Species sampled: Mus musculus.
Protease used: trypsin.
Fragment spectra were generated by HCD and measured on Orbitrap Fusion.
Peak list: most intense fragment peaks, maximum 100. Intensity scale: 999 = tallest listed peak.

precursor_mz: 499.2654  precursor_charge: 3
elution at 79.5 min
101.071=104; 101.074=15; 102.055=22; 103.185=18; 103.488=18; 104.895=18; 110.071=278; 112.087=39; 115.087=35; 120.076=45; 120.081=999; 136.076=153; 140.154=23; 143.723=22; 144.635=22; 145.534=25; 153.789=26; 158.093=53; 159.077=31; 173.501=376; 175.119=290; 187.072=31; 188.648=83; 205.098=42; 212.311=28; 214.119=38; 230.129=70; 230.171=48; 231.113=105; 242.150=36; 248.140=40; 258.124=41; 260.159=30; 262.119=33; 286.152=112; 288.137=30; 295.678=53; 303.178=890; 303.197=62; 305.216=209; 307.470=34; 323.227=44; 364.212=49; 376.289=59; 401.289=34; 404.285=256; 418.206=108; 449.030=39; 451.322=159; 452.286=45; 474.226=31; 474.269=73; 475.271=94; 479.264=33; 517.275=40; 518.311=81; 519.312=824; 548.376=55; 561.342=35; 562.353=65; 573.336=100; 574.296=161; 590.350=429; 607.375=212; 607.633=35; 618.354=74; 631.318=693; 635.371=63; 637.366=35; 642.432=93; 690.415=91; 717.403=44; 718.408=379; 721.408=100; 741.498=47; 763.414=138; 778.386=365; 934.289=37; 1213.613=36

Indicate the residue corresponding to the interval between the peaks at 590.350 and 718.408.
That is a gap of 128.058, so it matches glutamine (Q) (residue mass 128.059).

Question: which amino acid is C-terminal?
R, that is, arginine.

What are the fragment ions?
175.119 [y1 +R], 303.178 [y2 +Q], 418.206 [y3 +D], 517.275 [y4 +V], 574.296 [y5 +G], 631.318 [y6 +G], 778.386 [y7 +F], 404.285 [b1 +[+304.2071]-V], 519.312 [b2 +D], 590.350 [b3 +A], 718.408 [b4 +Q], 158.093 [y1-NH3], 286.152 [y2-NH3], 376.289 [a1], 562.353 [a3], 690.415 [a4], 159.077 [internal DA-CO], 187.072 [internal DA], 205.098 [internal FG], 214.119 [internal GGV], 262.119 [internal FGG], 101.071 [imm Q], 112.087 [imm R-NH3], 120.081 [imm F], 305.216 [cleaved tag]

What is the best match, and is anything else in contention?
  [+304.2071]-VDAQFGGVDQR (prob. 0.99)

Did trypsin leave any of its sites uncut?
No site was missed.

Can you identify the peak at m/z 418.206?
The annotation at m/z 418.206 is y3, which stands for the last 3 residues (DQR), charge 1+.

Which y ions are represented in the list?
y1, y2, y3, y4, y5, y6 and y7.